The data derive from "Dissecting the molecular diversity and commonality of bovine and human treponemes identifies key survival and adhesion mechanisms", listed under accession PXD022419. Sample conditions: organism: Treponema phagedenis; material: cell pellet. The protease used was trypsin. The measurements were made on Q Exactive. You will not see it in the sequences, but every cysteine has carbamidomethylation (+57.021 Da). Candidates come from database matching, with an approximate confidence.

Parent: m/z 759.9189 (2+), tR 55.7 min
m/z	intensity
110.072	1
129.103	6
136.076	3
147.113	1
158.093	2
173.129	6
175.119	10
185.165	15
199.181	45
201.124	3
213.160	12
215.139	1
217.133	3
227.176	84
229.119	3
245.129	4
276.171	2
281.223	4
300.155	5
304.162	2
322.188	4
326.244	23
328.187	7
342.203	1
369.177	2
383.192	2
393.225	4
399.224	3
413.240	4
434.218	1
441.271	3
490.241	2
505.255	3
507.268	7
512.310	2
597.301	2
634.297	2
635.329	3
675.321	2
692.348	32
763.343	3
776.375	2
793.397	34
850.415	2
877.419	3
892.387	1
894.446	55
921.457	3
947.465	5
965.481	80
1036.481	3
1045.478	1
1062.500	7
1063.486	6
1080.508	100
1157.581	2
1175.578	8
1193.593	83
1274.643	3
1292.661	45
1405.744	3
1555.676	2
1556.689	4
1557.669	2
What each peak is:
| m/z | ion |
|---|---|
| 175.119 | y(1)+ +R |
| 322.188 | y(2)+ +F |
| 393.225 | y(3)+ +A |
| 507.268 | y(4)+ +N |
| 635.329 | y(5)+ +Q |
| 692.348 | y(6)+ +G |
| 793.397 | y(7)+ +T |
| 894.446 | y(8)+ +T |
| 965.481 | y(9)+ +A |
| 1080.508 | y(10)+ +D |
| 1193.593 | y(11)+ +L |
| 597.301 | y(11)++ |
| 1292.661 | y(12)+ +V |
| 1405.744 | y(13)+ +L |
| 227.176 | b(2)+ +IL |
| 326.244 | b(3)+ +V |
| 158.093 | y(1)-NH3+ |
| 490.241 | y(4)-NH3+ |
| 675.321 | y(6)-NH3+ |
| 776.375 | y(7)-NH3+ |
| 877.419 | y(8)-NH3+ |
| 947.465 | y(9)-H2O+ |
| 1062.500 | y(10)-H2O+ |
| 1063.486 | y(10)-NH3+ |
| 1175.578 | y(11)-H2O+ |
| 1274.643 | y(12)-H2O+ |
| 199.181 | a(2)+ |
| 185.165 | internal LV-CO |
| 213.160 | internal LV |
| 229.119 | internal LD |
| 300.155 | internal LDA |
| 328.187 | internal VLD |
| 399.224 | internal VLDA |
| 441.271 | internal LVLD |
Proposed peptide: ILVLDATTGQNAFR
Certainty: 99%
Competing matches: nothing close
Modified residues: none; Formula: C67H111N19O21; Share of listed intensity explained: 90%; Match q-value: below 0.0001; Observed mass: 1517.823 Da
Probably mixed in: TVPFFKPSFTTEEEEAVCR (3+), giving b(2)+ 201.124, y(3)+ 434.218, y(4)+ 505.255, y(5)+ 634.297, y(6)+ 763.343, y(7)+ 892.387